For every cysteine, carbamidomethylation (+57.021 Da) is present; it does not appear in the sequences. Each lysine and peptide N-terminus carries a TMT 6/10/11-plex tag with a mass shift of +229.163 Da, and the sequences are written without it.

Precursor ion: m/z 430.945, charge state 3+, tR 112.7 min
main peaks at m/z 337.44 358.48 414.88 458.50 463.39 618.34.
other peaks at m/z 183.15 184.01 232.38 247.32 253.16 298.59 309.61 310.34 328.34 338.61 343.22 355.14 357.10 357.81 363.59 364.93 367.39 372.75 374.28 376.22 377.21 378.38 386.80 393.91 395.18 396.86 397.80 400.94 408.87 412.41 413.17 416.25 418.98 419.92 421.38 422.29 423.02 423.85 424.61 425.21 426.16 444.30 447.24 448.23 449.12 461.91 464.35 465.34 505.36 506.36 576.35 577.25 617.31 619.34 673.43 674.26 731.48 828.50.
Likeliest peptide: FQLPISK, probability 99%
PTMs: only the fixed ones; Molecular formula: C56[13C]8H105N11[15N]2O14; Matched intensity: 73%; Bonds covered: 5 of 6; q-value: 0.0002; Protein: F-actin-capping protein subunit alpha (PAPYR_4139, A0ABQ8UKL0); Stretches of unproven order: F1-Q2
Fragment assignments:
mz,ion
337.44,y4++
414.88,b5++
358.48,b4++
463.39,y2
618.34,b3
458.50,b6++
619.34,b3 iso1
376.22,y1
505.36,b2
464.35,y2 iso1
425.21,precursor-H2O+++
576.35,y3
673.43,y4
393.91,y5++
674.26,y4 iso1
506.36,b2 iso1
577.25,y3 iso1
828.50,b5

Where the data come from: Organism of origin: Paratrimastix pyriformis. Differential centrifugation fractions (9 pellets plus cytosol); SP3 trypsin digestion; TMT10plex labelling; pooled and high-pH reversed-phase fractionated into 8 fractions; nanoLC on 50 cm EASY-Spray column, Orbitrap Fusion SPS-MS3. Protease for the digest: trypsin. MS instrument: Orbitrap Fusion | fragmentation: CID. Low-resolution MS/MS; allow 0.5 m/z on fragment masses.